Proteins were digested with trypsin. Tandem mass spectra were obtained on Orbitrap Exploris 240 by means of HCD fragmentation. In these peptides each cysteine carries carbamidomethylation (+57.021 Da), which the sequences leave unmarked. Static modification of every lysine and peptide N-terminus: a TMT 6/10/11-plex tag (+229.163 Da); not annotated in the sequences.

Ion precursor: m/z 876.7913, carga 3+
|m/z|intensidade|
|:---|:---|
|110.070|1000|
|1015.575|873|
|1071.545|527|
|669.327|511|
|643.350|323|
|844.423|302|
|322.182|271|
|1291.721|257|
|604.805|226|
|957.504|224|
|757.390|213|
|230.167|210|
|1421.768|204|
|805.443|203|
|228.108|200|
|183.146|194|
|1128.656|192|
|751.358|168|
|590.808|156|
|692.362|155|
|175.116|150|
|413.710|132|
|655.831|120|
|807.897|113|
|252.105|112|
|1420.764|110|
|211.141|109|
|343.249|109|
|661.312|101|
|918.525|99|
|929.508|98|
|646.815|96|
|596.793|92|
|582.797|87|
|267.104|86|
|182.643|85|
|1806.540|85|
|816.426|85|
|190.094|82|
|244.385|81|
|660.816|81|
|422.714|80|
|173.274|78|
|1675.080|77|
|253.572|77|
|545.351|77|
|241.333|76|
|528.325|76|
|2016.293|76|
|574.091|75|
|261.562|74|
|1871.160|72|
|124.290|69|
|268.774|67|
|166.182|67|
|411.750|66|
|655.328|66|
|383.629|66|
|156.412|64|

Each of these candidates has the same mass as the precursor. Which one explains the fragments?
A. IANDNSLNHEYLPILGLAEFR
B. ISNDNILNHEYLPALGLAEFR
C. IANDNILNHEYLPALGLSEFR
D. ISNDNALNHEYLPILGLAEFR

A = IANDNSLNHEYLPILGLAEFR.

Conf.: 99%
Peak assignments:
ion	m/z
imm H	110.070
y(1)	175.116
internal LP-CO	183.146
internal LP	211.141
intact tag	230.167
internal NH	252.105
internal HE	267.104
y(2)	322.182
b(1)	343.249
b(3)	528.325
b(9)^2	604.805
b(4)	643.350
b(10)-NH3^2	660.816
b(10)-NH3^2 13C	661.312
b(10)^2	669.327
y(6)	692.362
b(5)	757.390
y(7)	805.443
a(6)	816.426
b(6)	844.423
y(8)	918.525
a(7)	929.508
b(7)	957.504
y(9)	1015.575
b(8)	1071.545
y(10)	1128.656
y(11)	1291.721
y(12)	1420.764